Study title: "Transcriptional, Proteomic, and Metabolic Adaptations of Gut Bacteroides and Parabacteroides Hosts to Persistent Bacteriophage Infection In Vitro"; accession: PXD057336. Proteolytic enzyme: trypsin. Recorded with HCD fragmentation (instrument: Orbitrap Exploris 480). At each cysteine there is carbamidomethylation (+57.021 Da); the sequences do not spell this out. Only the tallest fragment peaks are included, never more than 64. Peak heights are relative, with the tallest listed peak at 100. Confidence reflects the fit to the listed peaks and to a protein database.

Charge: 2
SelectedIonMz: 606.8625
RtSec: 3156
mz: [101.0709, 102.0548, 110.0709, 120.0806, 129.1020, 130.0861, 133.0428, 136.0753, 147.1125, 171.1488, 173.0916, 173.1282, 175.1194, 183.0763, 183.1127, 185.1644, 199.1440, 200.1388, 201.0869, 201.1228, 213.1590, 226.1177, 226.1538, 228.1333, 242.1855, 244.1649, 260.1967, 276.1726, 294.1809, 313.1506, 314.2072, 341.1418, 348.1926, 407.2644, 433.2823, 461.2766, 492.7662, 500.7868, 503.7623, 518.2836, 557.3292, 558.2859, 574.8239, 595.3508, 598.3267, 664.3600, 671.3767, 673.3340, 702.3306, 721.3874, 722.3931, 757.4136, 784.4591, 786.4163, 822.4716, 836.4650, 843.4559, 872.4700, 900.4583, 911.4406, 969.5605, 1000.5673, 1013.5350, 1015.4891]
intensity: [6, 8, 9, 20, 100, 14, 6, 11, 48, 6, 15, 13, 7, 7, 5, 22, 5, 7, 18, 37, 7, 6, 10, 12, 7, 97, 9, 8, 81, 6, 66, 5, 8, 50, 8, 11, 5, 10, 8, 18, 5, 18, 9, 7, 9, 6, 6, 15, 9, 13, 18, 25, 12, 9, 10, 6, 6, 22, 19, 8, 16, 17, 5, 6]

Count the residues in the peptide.
Residue count: 11.

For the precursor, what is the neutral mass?
The m/z less the proton mass (1.00728), all multiplied by 2, is 1211.710 Da.

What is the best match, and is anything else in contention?
VLKDALTIDPK
ID confidence: very strong, 99%
Could also be: -

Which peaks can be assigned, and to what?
{"147.1125": "y(1)", "244.1649": "y(2)", "872.4700": "y(8)", "1000.5673": "y(9)", "500.7868": "y(9)²⁺", "557.3292": "y(10)²⁺", "213.1590": "b(2)", "969.5605": "b(9)", "129.1020": "y(1)-H2O", "130.0861": "y(1)-NH3", "226.1538": "y(2)-H2O", "185.1644": "a(2)"}

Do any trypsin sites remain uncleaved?
1, after K3.

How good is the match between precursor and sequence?
The theoretical value, m/z 606.8635, yields a relative error of -1.7 ppm.

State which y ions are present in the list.
y1, y2, y8, y9 and y10.